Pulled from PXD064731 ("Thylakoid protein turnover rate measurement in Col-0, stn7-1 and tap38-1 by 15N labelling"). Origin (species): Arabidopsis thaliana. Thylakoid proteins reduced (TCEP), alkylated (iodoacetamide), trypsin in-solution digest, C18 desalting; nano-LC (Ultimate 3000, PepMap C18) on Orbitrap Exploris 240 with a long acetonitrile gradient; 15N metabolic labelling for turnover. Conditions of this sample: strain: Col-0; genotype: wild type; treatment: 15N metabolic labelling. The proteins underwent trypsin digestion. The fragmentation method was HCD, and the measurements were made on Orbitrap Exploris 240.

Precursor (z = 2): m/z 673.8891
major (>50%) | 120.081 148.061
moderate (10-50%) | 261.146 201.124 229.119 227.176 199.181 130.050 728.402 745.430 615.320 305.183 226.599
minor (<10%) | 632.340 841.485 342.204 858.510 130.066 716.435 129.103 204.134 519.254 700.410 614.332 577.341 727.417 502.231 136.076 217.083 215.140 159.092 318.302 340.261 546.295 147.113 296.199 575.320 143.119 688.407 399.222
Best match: ILLSNFGILDLE (0.99)
Modified residues: none; Elemental formula: C63H103N13O19; Monoisotopic mass: 1345.7493 Da; Matched intensity: 73%; Backbone bonds with an ion: 7 of 11; Protein match: Light-harvesting complex-like protein OHP2, chloroplastic (OHP2, Q9FEC1); Residues: 161-172; Protein's organism: Arabidopsis thaliana; Precursor neutral mass: 1345.764 Da
Matched peaks: y(1) 148.06, y(2) 261.15, b(2) 227.18, b(3) 340.26, b(6) 688.41, b(7) 745.43, b(8) 858.51, y(1)-H2O 130.05, b(7)-H2O 727.42, b(7)-NH3 728.40, b(8)-NH3 841.49, a(2) 199.18, internal-LS 201.12, internal-LD 229.12, internal-ILD 342.20, internal-GILD 399.22, immonium F 120.08